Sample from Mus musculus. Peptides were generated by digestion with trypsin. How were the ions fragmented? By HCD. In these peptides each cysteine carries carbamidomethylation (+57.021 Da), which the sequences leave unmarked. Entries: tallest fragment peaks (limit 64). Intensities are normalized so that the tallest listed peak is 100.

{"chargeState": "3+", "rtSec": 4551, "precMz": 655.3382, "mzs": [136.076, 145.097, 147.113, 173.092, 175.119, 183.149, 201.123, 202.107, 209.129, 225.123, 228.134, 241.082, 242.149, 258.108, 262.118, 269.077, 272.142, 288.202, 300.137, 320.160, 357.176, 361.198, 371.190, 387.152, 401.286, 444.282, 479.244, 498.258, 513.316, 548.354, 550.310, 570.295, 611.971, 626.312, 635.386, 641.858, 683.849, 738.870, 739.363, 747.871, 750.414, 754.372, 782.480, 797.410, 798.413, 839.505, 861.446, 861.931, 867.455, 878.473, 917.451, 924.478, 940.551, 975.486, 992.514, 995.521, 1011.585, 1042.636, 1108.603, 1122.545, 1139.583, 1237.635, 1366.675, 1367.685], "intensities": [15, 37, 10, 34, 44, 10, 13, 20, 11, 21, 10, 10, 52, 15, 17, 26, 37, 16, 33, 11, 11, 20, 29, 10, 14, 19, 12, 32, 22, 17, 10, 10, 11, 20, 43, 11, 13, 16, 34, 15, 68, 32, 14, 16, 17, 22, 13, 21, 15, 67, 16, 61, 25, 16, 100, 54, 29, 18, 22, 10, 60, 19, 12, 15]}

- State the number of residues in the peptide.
  Residues: 16.

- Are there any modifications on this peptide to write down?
  No, none to report.

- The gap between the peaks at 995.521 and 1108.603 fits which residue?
  The gap amounts to 113.082; the matching residue is leucine or isoleucine (L/I) at residue mass 113.084.

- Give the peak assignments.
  [(175.119, "y1"), (361.198, "y2"), (498.258, "y3"), (626.312, "y4"), (754.372, "y5"), (867.455, "y6"), (924.478, "y7"), (995.521, "y8"), (1108.603, "y9"), (1237.635, "y10"), (1366.675, "y11"), (683.849, "y11^2+"), (747.871, "y12^2+"), (797.410, "y13^2+"), (861.931, "y14^2+"), (242.149, "b2"), (371.190, "b3"), (738.870, "y12-18^2+"), (739.363, "y12-17^2+"), (917.451, "y15-17^2+"), (225.123, "b2-17"), (357.176, "int QEV"), (387.152, "int QEE"), (1367.685, "y11 13C")]

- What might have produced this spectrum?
  LQEVQEELAGLQQHWR
Confidence: almost certain
Alternatives: none
Likely co-fragmented peptide: TAFNQDSFLLR (2+), giving b2 173.092, y2 288.202, b3 320.160, y3 401.286, y4 548.354, y5 635.386, y6 750.414, y7 878.473, y8 992.514, y9 1139.583